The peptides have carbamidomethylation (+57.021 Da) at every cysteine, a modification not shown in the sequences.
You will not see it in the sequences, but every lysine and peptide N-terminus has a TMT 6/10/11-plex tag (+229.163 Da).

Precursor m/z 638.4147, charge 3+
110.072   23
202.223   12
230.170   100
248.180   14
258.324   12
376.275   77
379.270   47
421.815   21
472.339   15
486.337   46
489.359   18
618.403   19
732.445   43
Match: KLGITPLNELK
P(correct): 0.99
PTMs: only the fixed ones | Theoretical neutral mass: 1912.2330 Da | Precursor error: -5.6 ppm | Bonds covered: 6 of 10 | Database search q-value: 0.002 | Source protein: Tumor protein D52 isoform X1 (tpd52, A0A8M2B6H9) | Location: 108-118 | Species: Danio rerio | Order not fixed by the main ion series: K1-G3, I4-T5, P6-L7
Peak labels: [(230.170, "intact tag"), (376.275, "y1"), (379.270, "b3^2+"), (486.337, "b5^2+"), (489.359, "y2"), (618.403, "y3"), (732.445, "y4")]

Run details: Sample organism: Danio rerio. Sample details: material: testis; time: 21 days exposure. Protease for the digest: trypsin. The measurements were made on Q Exactive.